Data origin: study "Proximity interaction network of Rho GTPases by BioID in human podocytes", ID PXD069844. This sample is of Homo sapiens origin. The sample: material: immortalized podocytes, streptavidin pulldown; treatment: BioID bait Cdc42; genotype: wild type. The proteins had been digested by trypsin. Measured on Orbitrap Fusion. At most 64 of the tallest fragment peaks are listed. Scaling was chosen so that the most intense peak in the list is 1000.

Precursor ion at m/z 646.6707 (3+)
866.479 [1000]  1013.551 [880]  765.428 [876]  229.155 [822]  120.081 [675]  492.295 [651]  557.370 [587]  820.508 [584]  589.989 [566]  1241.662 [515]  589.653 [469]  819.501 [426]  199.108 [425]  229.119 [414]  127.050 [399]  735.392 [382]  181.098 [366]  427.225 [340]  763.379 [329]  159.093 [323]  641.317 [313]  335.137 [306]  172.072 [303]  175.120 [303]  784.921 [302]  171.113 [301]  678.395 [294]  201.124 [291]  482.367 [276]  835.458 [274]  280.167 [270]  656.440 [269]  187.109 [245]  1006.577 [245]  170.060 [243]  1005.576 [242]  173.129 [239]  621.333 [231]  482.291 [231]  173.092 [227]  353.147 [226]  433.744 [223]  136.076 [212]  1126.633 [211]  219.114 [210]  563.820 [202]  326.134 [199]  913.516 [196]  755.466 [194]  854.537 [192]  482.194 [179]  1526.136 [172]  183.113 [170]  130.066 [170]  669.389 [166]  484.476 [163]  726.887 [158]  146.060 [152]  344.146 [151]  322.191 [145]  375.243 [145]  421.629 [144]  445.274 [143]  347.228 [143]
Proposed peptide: GNPTVEVDLFTSK(cm)GLFR (75%); alternatively something else (25%)
Measured neutral mass: 1936.990 Da
Peak assignments:
866.479 [1000][y7]  1013.551 [880][y8]  765.428 [876][y6]  229.155 [822][none]  120.081 [675][imm. F]  492.295 [651][y4]  557.370 [587][none]  820.508 [584][none]  589.989 [566][y15(3+) M+1]  1241.662 [515][y10]  589.653 [469][y15(3+)]  819.501 [426][none]  199.108 [425][none]  229.119 [414][none]  127.050 [399][none]  735.392 [382][y12(2+)]  181.098 [366][none]  427.225 [340][PTVE internal]  763.379 [329][none]  159.093 [323][none]  641.317 [313][PTVEVD internal]  335.137 [306][none]  172.072 [303][b2]  175.120 [303][y1]  784.921 [302][y13(2+)]  171.113 [301][none]  678.395 [294][y5]  201.124 [291][none]  482.367 [276][none]  835.458 [274][y14(2+)]  280.167 [270][none]  656.440 [269][none]  187.109 [245][none]  1006.577 [245][none]  170.060 [243][none]  1005.576 [242][none]  173.129 [239][none]  621.333 [231][y10(2+)]  482.291 [231][none]  173.092 [227][none]  353.147 [226][b4-17]  433.744 [223][y7(2+)]  136.076 [212][none]  1126.633 [211][y9]  219.114 [210][none]  563.820 [202][y9(2+)]  326.134 [199][EVD-18 internal]  913.516 [196][none]  755.466 [194][none]  854.537 [192][none]  482.194 [179][none]  1526.136 [172][none]  183.113 [170][none]  130.066 [170][none]  669.389 [166][none]  484.476 [163][none]  726.887 [158][y12-17(2+)]  146.060 [152][none]  344.146 [151][EVD internal]  322.191 [145][y2]  375.243 [145][none]  421.629 [144][none]  445.274 [143][none]  347.228 [143][none]